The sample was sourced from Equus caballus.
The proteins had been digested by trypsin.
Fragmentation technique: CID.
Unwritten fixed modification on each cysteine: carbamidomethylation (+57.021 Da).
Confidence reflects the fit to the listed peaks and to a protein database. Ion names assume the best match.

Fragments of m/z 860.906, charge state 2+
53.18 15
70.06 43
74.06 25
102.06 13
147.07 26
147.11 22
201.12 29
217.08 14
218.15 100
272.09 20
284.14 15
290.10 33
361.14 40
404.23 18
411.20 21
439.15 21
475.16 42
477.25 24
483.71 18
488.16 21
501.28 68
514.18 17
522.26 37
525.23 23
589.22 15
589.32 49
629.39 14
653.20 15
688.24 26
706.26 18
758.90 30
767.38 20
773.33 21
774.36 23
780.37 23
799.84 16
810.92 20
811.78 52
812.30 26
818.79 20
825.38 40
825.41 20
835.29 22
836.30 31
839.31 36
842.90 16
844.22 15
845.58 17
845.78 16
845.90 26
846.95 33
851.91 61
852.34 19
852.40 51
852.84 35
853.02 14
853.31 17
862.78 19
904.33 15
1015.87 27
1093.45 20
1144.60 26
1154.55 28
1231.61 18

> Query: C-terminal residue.
Lysine, i.e. K.

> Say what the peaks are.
{"147.11": "y1", "218.15": "y2", "404.23": "y3", "501.28": "y4", "1144.60": "y10", "1231.61": "y11", "290.10": "b3", "361.14": "b4", "706.26": "b7", "835.29": "b8", "201.12": "y2-NH3", "272.09": "b3-H2O", "688.24": "b7-H2O", "904.33": "b9-H2O", "851.91": "precursor-H2O++", "852.40": "precursor-NH3++", "70.06": "P immonium", "102.06": "E immonium"}

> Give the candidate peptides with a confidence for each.
* SSDAESEESLGKPWAK | 0.99

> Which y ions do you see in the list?
y1, y2, y3, y4, y10 and y11.

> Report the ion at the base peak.
Peak at m/z 218.15, assigned y2: the last 2 residues (AK), charge 1+.